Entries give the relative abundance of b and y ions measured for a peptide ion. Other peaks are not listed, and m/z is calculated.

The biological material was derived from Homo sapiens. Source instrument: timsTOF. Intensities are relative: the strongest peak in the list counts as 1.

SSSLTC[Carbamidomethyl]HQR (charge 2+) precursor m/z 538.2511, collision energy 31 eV
1) 262.103;0.85 [b3]
2) 303.178;0.77 [y2]
3) 440.236;0.79 [y3]
4) 476.235;0.48 [b5]
5) 600.267;0.72 [y4]
6) 701.315;1.00 [y5]
7) 814.399;0.66 [y6]
8) 901.431;0.72 [y7]

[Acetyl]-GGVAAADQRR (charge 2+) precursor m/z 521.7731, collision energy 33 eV
1) 256.129;0.31 [b3]
2) 327.166;0.47 [b4]
3) 398.203;0.70 [b5]
4) 469.241;0.60 [b6]
5) 574.306;0.88 [y4]
6) 645.343;1.00 [y5]
7) 716.380;0.96 [y6]
8) 787.417;0.60 [y7]

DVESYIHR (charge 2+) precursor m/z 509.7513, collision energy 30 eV
1) 215.103;0.03 [b2]
2) 312.178;0.17 [y2]
3) 344.145;0.07 [b3]
4) 425.262;0.18 [y3]
5) 431.177;0.08 [b4]
6) 588.325;0.22 [y4]
7) 594.241;0.04 [b5]
8) 675.357;0.97 [y5]
9) 804.400;1.00 [y6]
10) 844.384;0.02 [b7]
11) 903.468;0.02 [y7]

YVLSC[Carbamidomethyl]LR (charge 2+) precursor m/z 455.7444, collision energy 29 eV
1) 263.139;0.21 [b2]
2) 376.223;0.11 [b3]
3) 448.234;0.16 [y3]
4) 463.255;0.03 [b4]
5) 535.266;0.36 [y4]
6) 648.350;1.00 [y5]
7) 747.418;0.22 [y6]

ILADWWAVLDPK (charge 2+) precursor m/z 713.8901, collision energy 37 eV
1) 359.193;0.50 [y3]
2) 642.382;1.00 [y6]
3) 828.461;0.25 [y7]
4) 1014.541;0.18 [y8]
5) 1200.605;0.40 [y10]

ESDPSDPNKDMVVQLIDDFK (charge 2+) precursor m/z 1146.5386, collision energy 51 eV
1) 409.208;1.00 [y3]
2) 524.235;0.17 [y4]
3) 637.319;0.84 [y5]
4) 750.403;0.45 [y6]
5) 878.462;0.43 [y7]
6) 1216.479;0.38 [b11]
7) 1315.547;0.69 [b12]

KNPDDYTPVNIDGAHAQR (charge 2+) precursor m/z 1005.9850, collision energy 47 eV
1) 570.252;0.85 [b5]
2) 639.332;0.62 [y6]
3) 834.363;1.00 [b7]
4) 867.443;0.83 [y8]
5) 1080.554;0.67 [y10]
6) 1144.527;0.68 [b10]
7) 1177.607;0.69 [y11]
8) 1278.655;0.92 [y12]

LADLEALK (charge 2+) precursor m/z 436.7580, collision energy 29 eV
1) 260.197;0.31 [y2]
2) 300.155;0.55 [b3]
3) 331.234;0.34 [y3]
4) 460.277;0.06 [y4]
5) 573.361;0.49 [y5]
6) 688.388;1.00 [y6]
7) 759.425;0.65 [y7]

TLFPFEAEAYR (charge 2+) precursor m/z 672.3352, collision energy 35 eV
1) 215.139;0.96 [b2]
2) 362.207;1.00 [b3]
3) 409.219;0.77 [y3]
4) 609.299;0.36 [y5]
5) 735.371;0.40 [b6]
6) 738.342;0.39 [y6]
7) 885.410;0.19 [y7]
8) 982.463;0.55 [y8]
9) 1129.531;0.52 [y9]

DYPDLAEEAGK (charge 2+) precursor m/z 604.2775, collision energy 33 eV
1) 404.214;0.27 [y4]
2) 533.257;0.99 [y5]
3) 604.261;0.62 [b5]
4) 604.294;0.63 [y6]
5) 675.298;0.59 [b6]
6) 717.378;1.00 [y7]
7) 832.405;0.57 [y8]
8) 929.457;0.87 [y9]

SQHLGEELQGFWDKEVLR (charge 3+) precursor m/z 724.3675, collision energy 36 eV
1) 353.157;0.56 [b3]
2) 387.271;0.34 [y3]
3) 466.241;0.69 [b4]
4) 516.314;0.50 [y4]
5) 644.409;0.46 [y5]
6) 652.305;0.25 [b6]
7) 695.878;0.09 [y11++]
8) 759.436;0.58 [y6]
9) 781.348;0.44 [b7]
10) 853.431;0.94 [y14++]
11) 894.432;1.00 [b8]
12) 945.515;0.23 [y7]
13) 978.502;0.32 [y16++]
14) 1079.512;0.46 [b10]
15) 1149.605;0.23 [y9]

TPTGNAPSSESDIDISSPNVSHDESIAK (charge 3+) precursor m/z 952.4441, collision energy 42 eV
1) 547.309;0.36 [y5]
2) 598.799;1.00 [y11++]
3) 685.831;0.41 [y13++]
4) 742.373;0.32 [y14++]
5) 886.427;0.37 [y8]
6) 1029.448;0.39 [b11]
7) 1157.538;0.41 [y22++]
8) 1370.655;0.24 [y13]
9) 1372.586;0.30 [b14]

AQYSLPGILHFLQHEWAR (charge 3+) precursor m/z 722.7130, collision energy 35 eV
1) 363.166;0.22 [b3]
2) 432.235;0.13 [y3]
3) 561.278;0.15 [y4]
4) 563.282;0.16 [b5]
5) 612.307;0.15 [y9++]
6) 660.335;0.17 [b6]
7) 668.849;0.28 [y10++]
8) 753.902;0.26 [y12++]
9) 802.428;1.00 [y13++]
10) 803.430;0.26 [b14++]
11) 826.395;0.16 [y6]
12) 858.970;0.12 [y14++]
13) 902.486;0.29 [y15++]
14) 939.480;0.10 [y7]
15) 984.018;0.52 [y16++]
16) 1086.548;0.25 [y8]
17) 1223.607;0.07 [y9]